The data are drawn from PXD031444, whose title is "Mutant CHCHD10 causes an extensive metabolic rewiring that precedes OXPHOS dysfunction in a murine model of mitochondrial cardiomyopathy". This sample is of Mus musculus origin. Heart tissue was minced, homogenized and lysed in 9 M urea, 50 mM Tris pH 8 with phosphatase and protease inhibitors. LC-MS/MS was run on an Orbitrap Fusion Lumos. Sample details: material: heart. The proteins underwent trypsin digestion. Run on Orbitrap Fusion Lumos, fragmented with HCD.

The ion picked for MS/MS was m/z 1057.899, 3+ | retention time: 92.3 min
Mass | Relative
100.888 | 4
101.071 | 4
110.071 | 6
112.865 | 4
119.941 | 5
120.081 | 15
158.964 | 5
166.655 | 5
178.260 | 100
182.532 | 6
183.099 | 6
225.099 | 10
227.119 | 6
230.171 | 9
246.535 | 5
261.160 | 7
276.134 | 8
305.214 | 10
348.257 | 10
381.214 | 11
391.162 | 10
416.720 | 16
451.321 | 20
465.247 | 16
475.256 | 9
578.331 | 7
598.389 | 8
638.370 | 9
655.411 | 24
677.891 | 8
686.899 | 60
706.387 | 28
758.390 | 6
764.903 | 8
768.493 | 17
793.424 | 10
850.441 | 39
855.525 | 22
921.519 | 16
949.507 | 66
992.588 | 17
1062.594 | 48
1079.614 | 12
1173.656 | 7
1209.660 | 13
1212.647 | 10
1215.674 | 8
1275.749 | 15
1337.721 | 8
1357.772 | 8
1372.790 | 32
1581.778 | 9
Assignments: 101.07 imm. Q, 110.07 imm. H, 120.08 imm. F, 225.10 SH internal, 261.16 LF internal, 276.13 FQ internal, 305.21 cleaved tag, 381.21 PPVS internal, 391.16 FQD internal, 451.32 y1, 465.25 b1, 578.33 b2, 598.39 y2, 638.37 y9^2, 655.41 y3, 677.89 y10-H2O^2, 686.90 y10^2, 706.39 b3, 768.49 y4, 793.42 b4, 850.44 b5, 855.53 y5, 921.52 a6, 949.51 b6, 992.59 y6, 1062.59 b7, 1079.61 y7, 1209.66 b8, 1275.75 y9, 1337.72 b9, 1372.79 y10, 1581.78 b11
Ranked matches:
1. [+304.2071]-C[+57.0215]LQSGVLFQDEAFPPVSHSLGFK[+304.2071] | 99%
Modified residues: a TMTpro tag on the N-terminus, carbamidomethylation on C1 and a TMTpro tag on K23
Formula: C133[13C]14H225N31[15N]4O40S
Share of listed intensity explained: 71%
Cleavages seen: 19 of 22
Protein match: Calpain-1 catalytic subunit (Capn1, O35350)
Residues: 49-71
Taxon: Mus musculus
Measured neutral mass: 3170.675 Da
Order not shown by the fragments: D10-E11, A12-F13, P15-V16